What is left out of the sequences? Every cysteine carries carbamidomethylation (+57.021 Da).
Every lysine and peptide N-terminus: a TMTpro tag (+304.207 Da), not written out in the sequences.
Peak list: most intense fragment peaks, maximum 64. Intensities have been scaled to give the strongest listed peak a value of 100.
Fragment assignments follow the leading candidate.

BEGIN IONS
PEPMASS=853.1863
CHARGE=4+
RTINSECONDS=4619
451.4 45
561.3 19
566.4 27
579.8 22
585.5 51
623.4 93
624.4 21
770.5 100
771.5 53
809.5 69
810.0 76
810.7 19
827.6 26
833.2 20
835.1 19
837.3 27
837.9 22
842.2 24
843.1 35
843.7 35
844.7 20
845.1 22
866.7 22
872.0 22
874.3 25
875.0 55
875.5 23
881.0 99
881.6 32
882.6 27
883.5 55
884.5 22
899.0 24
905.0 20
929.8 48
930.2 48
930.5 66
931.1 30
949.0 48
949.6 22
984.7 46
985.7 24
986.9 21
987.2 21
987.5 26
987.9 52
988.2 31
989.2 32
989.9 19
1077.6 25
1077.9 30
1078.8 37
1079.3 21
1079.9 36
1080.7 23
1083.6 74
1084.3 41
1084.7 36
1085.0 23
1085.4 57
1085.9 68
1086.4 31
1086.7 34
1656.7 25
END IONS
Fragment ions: 770.5 (y_4); 881.0 (b_18+++); 623.4 (y_3); 809.5 (b_16+++); 883.5 (y_5); 930.2 (b_19+++); 949.0 (y_20+++ or b_20+++); 984.7 (y_6); 451.4 (y_1); 843.1 (b_17+++); 566.4 (y_2 or b_2); 987.5 (b_21+++); 1656.7 (b_12); 985.7 (y_6 isotope); 884.5 (y_5 isotope); 624.4 (y_3 isotope)
Sequence: TCVADESAENCDKSLHTLFGDK [0.90]
Elemental formula: C126[13C]21H236N32[15N]6O49S2 | Error: +1.5 ppm | Share of listed intensity explained: 33% | Bonds covered: 6 of 21 | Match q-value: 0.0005 | Measured neutral mass: 3408.716 Da

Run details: Sample from Macaca mulatta. Enzyme: trypsin. Instrument for these spectra: Orbitrap Fusion. MS2 resolution: low (0.5 m/z tolerance).